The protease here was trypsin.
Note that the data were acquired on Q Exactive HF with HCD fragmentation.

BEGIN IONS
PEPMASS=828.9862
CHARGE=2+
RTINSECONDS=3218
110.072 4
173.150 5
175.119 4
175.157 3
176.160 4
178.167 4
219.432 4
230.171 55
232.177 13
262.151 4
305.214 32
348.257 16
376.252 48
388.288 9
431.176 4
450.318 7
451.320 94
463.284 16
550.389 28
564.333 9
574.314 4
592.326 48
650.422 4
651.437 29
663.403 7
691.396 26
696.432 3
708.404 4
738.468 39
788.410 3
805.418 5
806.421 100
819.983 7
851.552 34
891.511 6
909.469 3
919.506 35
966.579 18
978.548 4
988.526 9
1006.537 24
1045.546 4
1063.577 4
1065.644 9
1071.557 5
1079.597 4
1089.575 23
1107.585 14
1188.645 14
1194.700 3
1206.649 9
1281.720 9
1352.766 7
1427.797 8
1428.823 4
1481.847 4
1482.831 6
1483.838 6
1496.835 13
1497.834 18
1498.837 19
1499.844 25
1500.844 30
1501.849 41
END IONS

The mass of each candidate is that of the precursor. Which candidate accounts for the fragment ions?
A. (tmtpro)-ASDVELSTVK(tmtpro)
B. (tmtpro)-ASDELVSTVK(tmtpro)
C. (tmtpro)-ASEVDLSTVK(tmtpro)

Selected: C, (tmtpro)-ASEVDLSTVK(tmtpro).

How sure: 99%
Annotated peaks:
- 806.42: b5
- 451.32: y1
- 376.25: b1
- 592.33: b3
- 738.47: y4
- 919.51: b6
- 851.55: y5
- 305.21: cleaved tag
- 651.44: y3
- 550.39: y2
- 691.40: b4
- 1006.54: b7
- 1089.58: b8-H2O
- 966.58: y6
- 348.26: a1
- 463.28: b2
- 1188.65: b9-H2O
- 1107.59: b8
- 1281.72: y9
- 564.33: a3
- 988.53: b7-H2O
- 1206.65: b9
- 1065.64: y7
- 663.40: a4
- 819.98: prec-H2O(2+)
- 891.51: a6
- 978.55: a7
- 1079.60: a8
- 431.18: int. SEVD
- 574.31: b3-H2O
- 788.41: b5-H2O
- 1194.70: y8